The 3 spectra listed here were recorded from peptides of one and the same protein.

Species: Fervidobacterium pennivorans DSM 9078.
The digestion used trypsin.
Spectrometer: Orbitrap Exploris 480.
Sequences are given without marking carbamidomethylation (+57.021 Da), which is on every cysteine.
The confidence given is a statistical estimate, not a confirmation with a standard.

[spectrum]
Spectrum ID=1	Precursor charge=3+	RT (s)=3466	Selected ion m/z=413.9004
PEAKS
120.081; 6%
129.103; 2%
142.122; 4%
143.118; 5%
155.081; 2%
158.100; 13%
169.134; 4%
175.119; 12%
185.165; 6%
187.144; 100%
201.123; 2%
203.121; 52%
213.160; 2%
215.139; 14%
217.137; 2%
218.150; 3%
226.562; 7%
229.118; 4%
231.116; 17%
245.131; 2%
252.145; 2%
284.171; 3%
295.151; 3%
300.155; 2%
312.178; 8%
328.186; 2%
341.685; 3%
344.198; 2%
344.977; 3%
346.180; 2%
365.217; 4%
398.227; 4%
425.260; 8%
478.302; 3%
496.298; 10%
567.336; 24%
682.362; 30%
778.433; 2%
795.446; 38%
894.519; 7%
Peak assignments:
175.119 → y1
185.165 → VL-CO internal
187.144 → a2
201.123 → LD-CO internal
203.121 → MV-CO internal
213.160 → VL internal
215.139 → b2
217.137 → IM-CO internal
229.118 → LD internal
231.116 → MV internal
245.131 → IM internal
284.171 → y5^2
295.151 → y2-NH3
300.155 → LDA internal
312.178 → y2
328.186 → VLD internal
341.685 → y6^2
344.198 → IMV internal
346.180 → b3
398.227 → y7^2
425.260 → y3
496.298 → y4
567.336 → y5
682.362 → y6
795.446 → y7
894.519 → y8
First choice: TIMVLDAAIHR 0.99

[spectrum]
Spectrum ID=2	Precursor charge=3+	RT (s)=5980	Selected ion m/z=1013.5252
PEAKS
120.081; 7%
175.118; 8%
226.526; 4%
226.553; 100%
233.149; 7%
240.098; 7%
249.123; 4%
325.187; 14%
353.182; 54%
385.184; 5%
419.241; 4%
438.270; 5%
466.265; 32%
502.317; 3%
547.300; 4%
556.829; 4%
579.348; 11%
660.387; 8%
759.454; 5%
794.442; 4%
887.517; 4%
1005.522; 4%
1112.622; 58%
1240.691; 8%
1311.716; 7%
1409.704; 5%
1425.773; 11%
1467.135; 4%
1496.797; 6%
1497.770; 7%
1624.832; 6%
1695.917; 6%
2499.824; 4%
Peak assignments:
175.118 → y1
240.098 → b2
325.187 → a3
353.182 → b3
385.184 → AQAN internal
419.241 → y3
438.270 → a4
466.265 → b4
547.300 → y4
579.348 → b5
660.387 → y5
759.454 → y6
794.442 → b7
887.517 → y7
1005.522 → y18-NH3^2
1112.622 → y9
1240.691 → y10
1311.716 → y11
1425.773 → y12
1496.797 → y13
1624.832 → y14
1695.917 → y15
First choice: [Gln->pyro-Glu]-QQILLQSSMSMLAQANAQPQQVLQLMR 0.99

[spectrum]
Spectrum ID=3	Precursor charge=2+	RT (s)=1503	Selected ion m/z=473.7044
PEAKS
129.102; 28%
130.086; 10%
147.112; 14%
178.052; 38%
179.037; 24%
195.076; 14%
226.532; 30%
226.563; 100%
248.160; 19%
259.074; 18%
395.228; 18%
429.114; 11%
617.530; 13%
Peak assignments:
129.102 → y1-H2O
130.086 → y1-NH3
147.112 → y1
248.160 → y2
259.074 → b2-H2O
395.228 → y3
First choice: EM[Oxidation]M[Oxidation]QFTK 0.99

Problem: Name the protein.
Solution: Flagellin (Ferpe_1849, H9UEF6).

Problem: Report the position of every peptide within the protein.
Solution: TIMVLDAAIHR (301-311), EMMQFTK (355-361), QQILLQSSMSMLAQANAQPQQVLQLMR (362-388).

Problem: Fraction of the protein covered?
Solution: A total of 45 of 388 residues (12%).